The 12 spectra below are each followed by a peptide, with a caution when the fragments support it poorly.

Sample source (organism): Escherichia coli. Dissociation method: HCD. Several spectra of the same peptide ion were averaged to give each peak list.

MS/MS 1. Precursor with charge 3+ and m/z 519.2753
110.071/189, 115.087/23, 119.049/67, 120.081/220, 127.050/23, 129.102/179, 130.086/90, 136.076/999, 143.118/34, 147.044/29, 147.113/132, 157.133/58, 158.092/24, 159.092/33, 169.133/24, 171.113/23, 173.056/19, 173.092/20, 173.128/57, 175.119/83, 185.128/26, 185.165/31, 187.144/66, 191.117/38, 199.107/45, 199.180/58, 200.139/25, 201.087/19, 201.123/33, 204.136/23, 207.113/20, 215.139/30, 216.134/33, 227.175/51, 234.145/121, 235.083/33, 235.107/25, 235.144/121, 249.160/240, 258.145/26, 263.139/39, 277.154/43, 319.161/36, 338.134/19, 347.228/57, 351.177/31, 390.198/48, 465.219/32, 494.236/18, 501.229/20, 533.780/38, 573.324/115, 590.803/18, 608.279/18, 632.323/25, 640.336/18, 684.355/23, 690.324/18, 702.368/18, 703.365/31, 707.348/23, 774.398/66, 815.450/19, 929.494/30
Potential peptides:
#1 YLVNHNIEPELSK (99%)
Modifications: none
Peak annotations: Imm-H 110.071, y1-H2O 129.102, y1-NH3 130.086, Imm-Y 136.076, y1 147.113, internal LS-CO 173.128, internal LS 201.123, y2-H2O 216.134, y2 234.145, a2 249.160, b2 277.154, y3 347.228, internal VNH 351.177, internal VNHN 465.219, internal HNIE 494.236, y9^2+ 533.780, y5 573.324, y10^2+ 590.803, y11^2+ 640.336, y6-H2O 684.355, y6 702.368, y7 815.450, y8 929.494

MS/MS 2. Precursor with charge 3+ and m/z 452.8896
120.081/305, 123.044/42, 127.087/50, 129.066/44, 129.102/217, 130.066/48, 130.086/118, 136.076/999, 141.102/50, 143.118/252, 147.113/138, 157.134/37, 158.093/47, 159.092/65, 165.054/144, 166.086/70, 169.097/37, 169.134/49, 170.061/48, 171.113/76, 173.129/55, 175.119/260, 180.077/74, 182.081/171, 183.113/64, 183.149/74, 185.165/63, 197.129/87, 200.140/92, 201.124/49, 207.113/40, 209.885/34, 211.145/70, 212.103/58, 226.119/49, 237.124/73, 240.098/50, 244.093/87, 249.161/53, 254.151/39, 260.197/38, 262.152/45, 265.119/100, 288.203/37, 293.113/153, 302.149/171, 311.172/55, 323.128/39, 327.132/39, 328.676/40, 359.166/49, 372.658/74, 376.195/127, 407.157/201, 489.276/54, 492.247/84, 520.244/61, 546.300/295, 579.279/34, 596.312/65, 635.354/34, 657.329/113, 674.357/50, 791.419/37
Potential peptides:
#1 YENIYQGLNSR (99%)
Modifications: none
Peak annotations: Imm-Y 136.076, internal GL-CO 143.118, y1-NH3 158.093, internal GL 171.113, y1 175.119, internal EN 244.093, y2 262.152, a2 265.119, b2 293.113, y6-H2O^2+ 328.676, y3-NH3 359.166, y3 376.195, b3 407.157, y4 489.276, a4 492.247, b4 520.244, y5 546.300, y6-NH3 657.329, y6 674.357

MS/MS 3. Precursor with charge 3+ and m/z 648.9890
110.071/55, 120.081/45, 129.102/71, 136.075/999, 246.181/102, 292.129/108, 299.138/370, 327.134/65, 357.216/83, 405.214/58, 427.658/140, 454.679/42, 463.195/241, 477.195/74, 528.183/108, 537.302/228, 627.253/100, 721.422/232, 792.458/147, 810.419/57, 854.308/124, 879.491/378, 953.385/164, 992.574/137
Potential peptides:
#1 YYDM(ox)HQVISAALYQVK (98%)
Modifications: oxidation on M4
From protein: UDP-galactopyranose mutase (glf, P37747)
Peak annotations: Imm-H 110.071, y1-H2O 129.102, Imm-Y 136.075, y2 246.181, internal YQ 292.129, a2 299.138, b2 327.134, y3-NH3 357.216, internal LYQ 405.214, b6^2+ 427.658, b7^2+ 477.195, internal DM(ox)HQ 528.183, y4 537.302, y6 721.422, y7 792.458, b6 854.308, y8 879.491, b7 953.385, y9 992.574

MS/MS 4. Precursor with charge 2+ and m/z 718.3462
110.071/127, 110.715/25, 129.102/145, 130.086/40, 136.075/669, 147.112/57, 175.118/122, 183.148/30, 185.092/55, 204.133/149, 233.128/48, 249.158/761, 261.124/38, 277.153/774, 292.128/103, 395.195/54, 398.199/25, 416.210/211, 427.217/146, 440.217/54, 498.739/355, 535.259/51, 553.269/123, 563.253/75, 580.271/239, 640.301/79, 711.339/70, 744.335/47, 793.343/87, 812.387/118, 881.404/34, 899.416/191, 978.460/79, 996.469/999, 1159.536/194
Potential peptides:
#1 YLYPSTASHPDGK (99%)
Modifications: none
From protein: Fructose-1,6-bisphosphatase class 1 (fbp, P0A993)
Peak annotations: Imm-H 110.071, y1-H2O 129.102, y1-NH3 130.086, Imm-Y 136.075, y1 147.112, internal PS 185.092, y2 204.133, internal YP-CO 233.128, a2 249.158, internal YP 261.124, b2 277.153, y4-H2O 398.199, y4 416.210, b3 440.217, y10^2+ 498.739, y5-H2O 535.259, y5 553.269, y11^2+ 580.271, y6 640.301, y7 711.339, y8 812.387, y9-H2O 881.404, y9 899.416, y10-H2O 978.460, y10 996.469, y11 1159.536

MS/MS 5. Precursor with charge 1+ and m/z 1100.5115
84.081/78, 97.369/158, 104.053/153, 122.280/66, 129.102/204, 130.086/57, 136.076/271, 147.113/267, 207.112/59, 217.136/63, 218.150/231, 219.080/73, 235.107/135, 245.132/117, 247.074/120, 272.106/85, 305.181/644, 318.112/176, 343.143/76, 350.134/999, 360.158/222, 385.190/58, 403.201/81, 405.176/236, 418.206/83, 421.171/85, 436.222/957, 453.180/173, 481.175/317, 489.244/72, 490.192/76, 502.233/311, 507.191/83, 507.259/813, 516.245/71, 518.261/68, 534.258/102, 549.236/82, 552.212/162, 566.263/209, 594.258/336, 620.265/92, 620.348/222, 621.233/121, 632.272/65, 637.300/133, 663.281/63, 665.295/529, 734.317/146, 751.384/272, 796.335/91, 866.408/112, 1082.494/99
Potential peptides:
#1 YADMLAMSAK (99%)
Modifications: none
From protein: Tryptophanase (tnaA, P0A853)
Peak annotations: Imm-K-NH3 84.081, Imm-M 104.053, y1-H2O 129.102, Imm-Y 136.076, y1 147.113, a2 207.112, internal ML-CO 217.136, y2 218.150, internal MS 219.080, b2 235.107, internal ML 245.132, internal DM 247.074, y3 305.181, internal ADM 318.112, b3 350.134, internal DML 360.158, internal LAMS 403.201, y4-H2O 418.206, y4 436.222, a4 453.180, b4 481.175, y5-H2O 489.244, y5 507.259, a5 566.263, b5 594.258, y6 620.348, a6 637.300, b6 665.295, y7 751.384, b7 796.335, y8 866.408, p-H2O 1082.494

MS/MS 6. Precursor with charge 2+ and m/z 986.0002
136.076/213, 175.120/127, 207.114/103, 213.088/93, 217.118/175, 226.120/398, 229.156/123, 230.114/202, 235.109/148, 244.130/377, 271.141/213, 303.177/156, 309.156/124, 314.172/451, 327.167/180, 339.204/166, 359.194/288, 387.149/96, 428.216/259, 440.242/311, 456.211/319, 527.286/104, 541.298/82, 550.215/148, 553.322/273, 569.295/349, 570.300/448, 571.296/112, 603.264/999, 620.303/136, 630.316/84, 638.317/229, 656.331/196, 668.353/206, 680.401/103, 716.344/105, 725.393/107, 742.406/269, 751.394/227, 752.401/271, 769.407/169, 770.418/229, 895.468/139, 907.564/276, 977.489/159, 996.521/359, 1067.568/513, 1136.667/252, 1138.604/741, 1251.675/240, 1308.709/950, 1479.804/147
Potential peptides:
#1 YAEEGIGLAATQVDIHQR (99%)
Modifications: none
From protein: Peptide deformylase (def, P0A6K3)
Peak annotations: Imm-Y 136.076, y1 175.120, a2 207.114, internal AAT-H2O 226.120, b2 235.109, internal AAT 244.130, y2 303.177, internal AEEG 387.149, y3 440.242, b5 550.215, y4 553.322, y5 668.353, y7 895.468, p-NH3^2+ 977.489, y8 996.521, y9 1067.568, y10 1138.604, y11 1251.675, y12 1308.709

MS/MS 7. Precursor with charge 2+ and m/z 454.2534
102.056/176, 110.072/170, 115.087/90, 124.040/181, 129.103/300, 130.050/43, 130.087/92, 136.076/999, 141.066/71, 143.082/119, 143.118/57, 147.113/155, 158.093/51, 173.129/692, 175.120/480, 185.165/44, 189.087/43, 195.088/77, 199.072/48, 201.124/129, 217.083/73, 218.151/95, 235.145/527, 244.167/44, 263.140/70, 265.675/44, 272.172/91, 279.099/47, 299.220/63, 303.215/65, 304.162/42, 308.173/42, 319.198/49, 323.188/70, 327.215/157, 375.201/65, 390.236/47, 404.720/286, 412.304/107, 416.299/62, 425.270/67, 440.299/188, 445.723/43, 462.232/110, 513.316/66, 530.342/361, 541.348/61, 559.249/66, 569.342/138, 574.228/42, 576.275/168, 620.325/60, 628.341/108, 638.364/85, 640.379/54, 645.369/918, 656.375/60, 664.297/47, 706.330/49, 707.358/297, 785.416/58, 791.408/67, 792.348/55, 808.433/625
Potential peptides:
#1 VYDNLKR (99%)
Modifications: none
From protein: Ribosomal RNA small subunit methyltransferase B (rsmB, P36929)
Peak annotations: Imm-Y 136.076, y1-NH3 158.093, y1 175.120, a2 235.145, b2 263.140, y4^2+ 265.675, internal YD 279.099, y2 303.215, y5^2+ 323.188, y6^2+ 404.720, y3 416.299, y4-NH3 513.316, y4 530.342, y5-NH3 628.341, y5 645.369, y6-NH3 791.408, y6 808.433

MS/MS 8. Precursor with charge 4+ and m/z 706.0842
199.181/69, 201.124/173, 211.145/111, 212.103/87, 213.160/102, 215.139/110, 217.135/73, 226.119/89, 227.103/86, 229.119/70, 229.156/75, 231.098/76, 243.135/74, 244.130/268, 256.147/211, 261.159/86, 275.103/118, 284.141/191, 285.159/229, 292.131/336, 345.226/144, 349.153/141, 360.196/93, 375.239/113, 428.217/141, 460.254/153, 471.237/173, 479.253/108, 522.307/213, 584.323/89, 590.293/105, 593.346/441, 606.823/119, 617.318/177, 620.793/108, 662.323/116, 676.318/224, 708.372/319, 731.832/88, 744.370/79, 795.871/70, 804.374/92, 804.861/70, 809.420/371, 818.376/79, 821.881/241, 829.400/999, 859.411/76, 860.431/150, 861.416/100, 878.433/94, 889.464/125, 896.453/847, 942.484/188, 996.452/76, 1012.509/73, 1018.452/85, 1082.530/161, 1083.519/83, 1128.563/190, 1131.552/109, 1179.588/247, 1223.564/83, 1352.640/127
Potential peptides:
#1 YQGYLEAMNHHGLQPWSTDAFSLR (90%)
Modifications: none
Peak annotations: b2-NH3 275.103, b2 292.131, b3 349.153, y3 375.239, y4 522.307, y10^2+ 590.293, y5 593.346, y6 708.372, y7 809.420, b14^2+ 821.881, y8 896.453, y9 1082.530, y9 isotope 1083.519, y10 1179.588

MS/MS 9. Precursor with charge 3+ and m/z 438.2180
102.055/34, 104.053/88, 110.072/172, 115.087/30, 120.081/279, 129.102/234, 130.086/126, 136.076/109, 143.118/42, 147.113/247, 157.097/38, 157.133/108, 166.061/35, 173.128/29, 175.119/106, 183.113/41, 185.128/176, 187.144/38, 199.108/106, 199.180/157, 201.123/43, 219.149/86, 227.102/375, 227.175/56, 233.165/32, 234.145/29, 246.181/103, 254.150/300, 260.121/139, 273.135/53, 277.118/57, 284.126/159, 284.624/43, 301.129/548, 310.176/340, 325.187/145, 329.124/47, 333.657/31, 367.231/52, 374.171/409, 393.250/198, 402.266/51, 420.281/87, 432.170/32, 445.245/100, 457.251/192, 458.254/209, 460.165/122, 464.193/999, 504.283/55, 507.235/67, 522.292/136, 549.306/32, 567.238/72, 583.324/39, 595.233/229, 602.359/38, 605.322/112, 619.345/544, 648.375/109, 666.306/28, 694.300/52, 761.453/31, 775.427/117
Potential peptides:
#1 YHYMVPEFVK (99%)
Modifications: none
From protein: 5-methyltetrahydropteroyltriglutamate--homocysteine methyltransferase (metE, P25665)
Peak annotations: Imm-E 102.055, Imm-M 104.053, Imm-H 110.072, Imm-F 120.081, y1-H2O 129.102, y1-NH3 130.086, Imm-Y 136.076, y1 147.113, internal PE-CO 199.108, internal PE 227.102, y2 246.181, a2 273.135, internal EF 277.118, b2 301.129, y5^2+ 310.176, internal PEF 374.171, y3 393.250, internal HYM 432.170, b3 464.193, y4-H2O 504.283, y4 522.292, a4 567.238, b4 595.233, y5 619.345, a5 666.306, b5 694.300

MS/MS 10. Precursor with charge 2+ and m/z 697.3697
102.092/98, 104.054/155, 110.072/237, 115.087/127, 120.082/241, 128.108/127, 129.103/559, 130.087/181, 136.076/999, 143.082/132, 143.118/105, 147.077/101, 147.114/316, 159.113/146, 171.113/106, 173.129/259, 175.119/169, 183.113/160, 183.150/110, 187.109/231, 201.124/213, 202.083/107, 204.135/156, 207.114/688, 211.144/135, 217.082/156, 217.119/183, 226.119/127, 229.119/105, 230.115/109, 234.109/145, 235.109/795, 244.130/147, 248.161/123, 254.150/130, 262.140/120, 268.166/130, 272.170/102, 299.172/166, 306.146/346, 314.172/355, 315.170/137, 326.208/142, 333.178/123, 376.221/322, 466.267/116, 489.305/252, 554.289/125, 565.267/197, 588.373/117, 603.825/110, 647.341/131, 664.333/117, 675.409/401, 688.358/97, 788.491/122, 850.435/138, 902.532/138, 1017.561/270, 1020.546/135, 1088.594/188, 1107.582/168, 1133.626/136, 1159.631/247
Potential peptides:
#1 YAAAN(deam)NLSVIGATK (95%)
Modifications: deamidation on N5
From protein: DNA damage-inducible protein I (dinI, P0ABR1)
Peak annotations: internal AA-CO 115.087, y1-H2O 129.103, y1-NH3 130.087, Imm-Y 136.076, internal AA 143.082, internal IG-CO 143.118, y1 147.114, internal SV-CO 159.113, internal IG 171.113, internal LS-CO 173.129, internal LS-H2O 183.113, internal SV 187.109, internal LS 201.124, a2 207.114, internal GAT 230.115, b2 235.109, y2 248.161, b3 306.146, internal NLS 315.170, y4 376.221, y5 489.305, y6 588.373, y7 675.409, p-H2O^2+ 688.358, y8 788.491, y9 902.532, y10 1017.561, y11 1088.594, y12 1159.631

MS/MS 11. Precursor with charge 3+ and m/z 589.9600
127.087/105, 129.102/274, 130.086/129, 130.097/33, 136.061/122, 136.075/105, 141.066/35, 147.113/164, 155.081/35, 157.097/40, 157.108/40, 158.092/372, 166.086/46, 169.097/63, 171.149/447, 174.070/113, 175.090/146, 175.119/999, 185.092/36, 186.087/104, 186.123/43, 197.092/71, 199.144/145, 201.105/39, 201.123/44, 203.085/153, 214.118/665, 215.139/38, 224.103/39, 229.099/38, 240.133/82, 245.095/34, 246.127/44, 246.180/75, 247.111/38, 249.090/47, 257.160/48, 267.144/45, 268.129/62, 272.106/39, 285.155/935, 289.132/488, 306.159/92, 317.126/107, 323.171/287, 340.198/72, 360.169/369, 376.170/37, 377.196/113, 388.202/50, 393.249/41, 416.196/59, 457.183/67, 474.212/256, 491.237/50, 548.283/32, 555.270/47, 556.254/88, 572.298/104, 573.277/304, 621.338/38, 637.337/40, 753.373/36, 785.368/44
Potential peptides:
#1 VVMTGPSKDN(deam)TPM(ox)FVK (70%)
#2 VVM(ox)TGPSKDN(deam)TPMFVK (20%)
Positional isomers that this scan does not fully resolve.
From protein: Glyceraldehyde-3-phosphate dehydrogenase A (gapA, P0A9B2)
Peak annotations, assuming the first: y1-H2O 129.102, y1-NH3 130.086, y1 147.113, a2 171.149, b2 199.144, y2 246.180, y3 393.249, y5 637.337, y14-CH4SO^2+ 753.373, y14^2+ 785.368

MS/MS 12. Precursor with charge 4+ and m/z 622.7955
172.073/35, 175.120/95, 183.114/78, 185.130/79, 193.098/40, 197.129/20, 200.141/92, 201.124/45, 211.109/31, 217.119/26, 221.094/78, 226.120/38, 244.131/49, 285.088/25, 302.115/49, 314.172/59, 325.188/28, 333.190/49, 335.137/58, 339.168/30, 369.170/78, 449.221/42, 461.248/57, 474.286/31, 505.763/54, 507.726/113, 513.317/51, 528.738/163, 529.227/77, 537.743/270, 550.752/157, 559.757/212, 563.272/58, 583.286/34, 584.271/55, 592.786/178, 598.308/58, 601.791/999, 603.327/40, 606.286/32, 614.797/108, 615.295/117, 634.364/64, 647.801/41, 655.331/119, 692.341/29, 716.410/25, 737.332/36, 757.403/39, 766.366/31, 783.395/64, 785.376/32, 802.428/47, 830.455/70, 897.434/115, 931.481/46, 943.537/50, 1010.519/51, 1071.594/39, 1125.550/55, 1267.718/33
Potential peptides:
#1 YGNLDKTQADAWDINQGHQSAR (99%)
Modifications: none
From protein: Ferrienterobactin receptor (fepA, P05825)
Peak annotations: y1 175.120, a2 193.098, b2 221.094, y3 333.190, b3 335.137, y8^2+ 449.221, y4 461.248, y9^2+ 505.763, y10^2+ 563.272, y5 598.308, y11-NH3^2+ 647.801, y6 655.331, y7-NH3 766.366, y7 783.395, y8 897.434, y9 1010.519, y10 1125.550